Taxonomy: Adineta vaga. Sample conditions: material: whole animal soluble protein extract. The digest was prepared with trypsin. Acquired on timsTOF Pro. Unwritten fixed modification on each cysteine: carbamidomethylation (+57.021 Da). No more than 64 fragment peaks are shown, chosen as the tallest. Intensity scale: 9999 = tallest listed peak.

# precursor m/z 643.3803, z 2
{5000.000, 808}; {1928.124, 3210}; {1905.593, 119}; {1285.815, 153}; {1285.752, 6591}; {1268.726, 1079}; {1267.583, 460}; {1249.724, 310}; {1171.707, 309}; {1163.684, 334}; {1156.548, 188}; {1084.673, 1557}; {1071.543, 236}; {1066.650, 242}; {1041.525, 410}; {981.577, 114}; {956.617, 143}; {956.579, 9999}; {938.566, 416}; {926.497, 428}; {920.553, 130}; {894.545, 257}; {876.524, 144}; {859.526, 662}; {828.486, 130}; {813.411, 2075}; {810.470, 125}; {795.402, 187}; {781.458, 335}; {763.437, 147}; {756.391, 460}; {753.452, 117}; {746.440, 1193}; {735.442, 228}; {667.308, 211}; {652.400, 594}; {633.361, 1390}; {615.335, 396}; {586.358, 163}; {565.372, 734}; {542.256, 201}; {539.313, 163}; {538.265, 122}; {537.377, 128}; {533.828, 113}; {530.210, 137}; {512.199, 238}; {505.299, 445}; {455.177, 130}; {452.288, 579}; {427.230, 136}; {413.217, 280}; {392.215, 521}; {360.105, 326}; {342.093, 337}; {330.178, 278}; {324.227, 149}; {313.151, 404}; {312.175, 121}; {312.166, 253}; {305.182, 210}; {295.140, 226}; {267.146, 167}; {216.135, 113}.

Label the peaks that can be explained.
| m/z | ion |
|---|---|
| 305.182 | y3 |
| 392.215 | y4 |
| 505.299 | y5 |
| 633.361 | y6 |
| 746.440 | y7 |
| 859.526 | y8 |
| 956.579 | y9 |
| 1084.673 | y10 |
| 1171.707 | y11 |
| 586.358 | y11++ |
| 330.178 | b3 |
| 427.230 | b4 |
| 781.458 | b7 |
| 894.545 | b8 |
| 981.577 | b9 |
| 938.566 | y9-H2O |
| 312.166 | b3-H2O |
| 313.151 | b3-NH3 |
| 876.524 | b8-H2O |
| 1285.752 | prec |
| 216.135 | int SK |
| 324.227 | int PII |
| 452.288 | int PIIQ |
| 565.372 | int PIIQI |
| 652.400 | int PIIQIS |

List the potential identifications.
* NSKPIIQISTGK [0.99]
Probable co-eluting peptide: EDDLGLTEHEK (2+), giving b3 360.105, y3 413.217, b5 530.210, y4 542.256, y6 756.391, y7 813.411, y8 926.497, y9 1041.525, y10 1156.548